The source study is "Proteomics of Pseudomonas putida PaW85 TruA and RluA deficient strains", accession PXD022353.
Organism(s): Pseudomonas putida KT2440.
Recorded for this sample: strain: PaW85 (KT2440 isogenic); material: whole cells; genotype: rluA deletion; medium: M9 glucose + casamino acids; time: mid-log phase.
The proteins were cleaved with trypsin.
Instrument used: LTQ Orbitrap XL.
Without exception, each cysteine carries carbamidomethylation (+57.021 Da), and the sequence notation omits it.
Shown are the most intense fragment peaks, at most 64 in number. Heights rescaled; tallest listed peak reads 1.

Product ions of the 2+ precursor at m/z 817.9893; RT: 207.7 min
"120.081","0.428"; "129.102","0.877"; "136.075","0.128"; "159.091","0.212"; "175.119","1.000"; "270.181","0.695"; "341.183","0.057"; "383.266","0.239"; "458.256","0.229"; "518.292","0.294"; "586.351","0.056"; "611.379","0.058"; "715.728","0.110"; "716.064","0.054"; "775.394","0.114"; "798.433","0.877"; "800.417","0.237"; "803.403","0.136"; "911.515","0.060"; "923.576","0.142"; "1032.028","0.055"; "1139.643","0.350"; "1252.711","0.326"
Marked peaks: 458.256 y(4) | 586.351 y(5) | 798.433 y(7) | 911.515 y(8) | 1139.643 y(10) | 1252.711 y(11) | 270.181 b(3) | 383.266 b(4) | 611.379 b(6) | 129.102 a(2) | 341.183 PDK internal
Candidate peptides:
1. GVLLLDLLPDKPVDK (high)
Formula: C76H131N17O22
Mass error: -0.9 ppm
Share of listed intensity explained: 57%
Bonds covered: 8 of 14
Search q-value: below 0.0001
Protein: NAD(FAD)-utilizing dehydrogenase (PP_4765, Q88DQ8)
Species: Pseudomonas putida